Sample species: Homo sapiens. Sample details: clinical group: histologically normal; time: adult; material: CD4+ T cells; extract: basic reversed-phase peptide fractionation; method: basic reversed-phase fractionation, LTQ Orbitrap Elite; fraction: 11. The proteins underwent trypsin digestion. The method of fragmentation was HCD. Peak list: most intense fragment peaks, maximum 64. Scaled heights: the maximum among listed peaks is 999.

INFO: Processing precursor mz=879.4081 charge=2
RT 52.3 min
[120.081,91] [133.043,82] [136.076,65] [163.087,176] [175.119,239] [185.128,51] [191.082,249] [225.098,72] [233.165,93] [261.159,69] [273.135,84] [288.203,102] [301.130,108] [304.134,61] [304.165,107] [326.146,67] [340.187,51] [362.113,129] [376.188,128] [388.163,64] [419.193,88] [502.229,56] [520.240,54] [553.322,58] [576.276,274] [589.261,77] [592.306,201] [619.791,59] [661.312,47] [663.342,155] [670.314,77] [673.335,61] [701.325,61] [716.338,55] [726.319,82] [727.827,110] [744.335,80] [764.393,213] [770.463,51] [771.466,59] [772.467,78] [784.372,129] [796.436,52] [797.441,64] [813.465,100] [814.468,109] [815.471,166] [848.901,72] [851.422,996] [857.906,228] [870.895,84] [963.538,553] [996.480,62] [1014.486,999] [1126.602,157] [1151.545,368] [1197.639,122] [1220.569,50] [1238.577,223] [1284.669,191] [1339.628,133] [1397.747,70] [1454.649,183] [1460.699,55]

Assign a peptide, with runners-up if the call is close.
[Carbamyl]-FLDTSHYSTAGSSSVR
Assignment confidence: almost certain

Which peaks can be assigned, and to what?
120.081: imm(F); 136.076: imm(Y); 163.087: a1; 175.119: y1; 191.082: b1; 225.098: internal SH; 273.135: internal HY-CO; 301.130: internal HY; 304.165: b2; 326.146: internal TSH; 388.163: internal SHY; 419.193: b3; 502.229: b4-H2O; 520.240: b4; 576.276: y11 2+; 589.261: b5-H2O; 592.306: y6; 619.791: y12 2+; 661.312: y13-H2O 2+; 663.342: y7; 670.314: y13 2+; 716.338: a6; 726.319: b6-H2O; 727.827: y14 2+; 744.335: b6; 764.393: y8; 784.372: y15 2+; 851.422: y9; 870.895: precursor-NH3 2+; 996.480: y10-H2O; 1014.486: y10; 1151.545: y11; 1220.569: y12-H2O; 1238.577: y12; 1339.628: y13; 1454.649: y14

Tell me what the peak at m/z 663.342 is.
The peak at m/z 663.342 is assigned to y7, which represents the last 7 residues (AGSSSVR), charge 1+.